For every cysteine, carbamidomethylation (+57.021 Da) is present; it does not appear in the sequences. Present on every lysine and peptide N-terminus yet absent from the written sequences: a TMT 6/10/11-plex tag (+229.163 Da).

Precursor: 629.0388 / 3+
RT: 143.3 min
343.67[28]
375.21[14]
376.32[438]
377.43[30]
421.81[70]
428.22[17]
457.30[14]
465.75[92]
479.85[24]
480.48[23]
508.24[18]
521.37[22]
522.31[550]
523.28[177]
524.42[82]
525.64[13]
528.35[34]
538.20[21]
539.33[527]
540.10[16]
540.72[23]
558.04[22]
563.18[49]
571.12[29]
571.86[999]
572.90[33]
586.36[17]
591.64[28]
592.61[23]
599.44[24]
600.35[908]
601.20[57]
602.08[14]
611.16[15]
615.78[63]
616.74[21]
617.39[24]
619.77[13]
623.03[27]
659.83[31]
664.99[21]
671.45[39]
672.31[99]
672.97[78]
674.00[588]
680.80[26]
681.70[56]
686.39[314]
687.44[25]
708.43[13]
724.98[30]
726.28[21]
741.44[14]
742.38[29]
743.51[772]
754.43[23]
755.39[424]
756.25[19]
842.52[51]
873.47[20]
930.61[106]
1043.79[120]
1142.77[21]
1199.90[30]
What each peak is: [(376.32, "y1"), (539.33, "y2"), (686.39, "y3"), (743.51, "y4"), (842.52, "y5"), (421.81, "y5^2+"), (457.30, "b2"), (528.35, "b3"), (930.61, "b7"), (465.75, "b7^2+"), (1043.79, "b8"), (522.31, "b8^2+"), (1142.77, "b9"), (571.86, "b9^2+"), (600.35, "b10^2+"), (674.00, "b11^2+"), (755.39, "b12^2+"), (521.37, "y2-H2O"), (664.99, "b11-H2O^2+"), (377.43, "y1 isotope"), (687.44, "y3 isotope")]
Leading candidate: LNAPTFGLVGFYK
Confidence: secure, 99%
Formula: C86[13C]8H143N17[15N]2O21
Calculated mass: 1884.0915 Da
Intensity explained: 81%
Bonds covered: 8 of 12
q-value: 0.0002
From protein: Choice-of-anchor D domain (PAPYR_2452, A0ABQ8URC5)
Taxon: Paratrimastix pyriformis
Observed mass: 1884.095 Da

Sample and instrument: Taxon: Paratrimastix pyriformis. The sample: material: cells; tmt channels: differential centrifugation subcellular fractions (LOPIT). Proteins were subjected to digestion with trypsin. Fragmentation by CID; spectra measured on Orbitrap Fusion. Fragment tolerance: 0.5 m/z.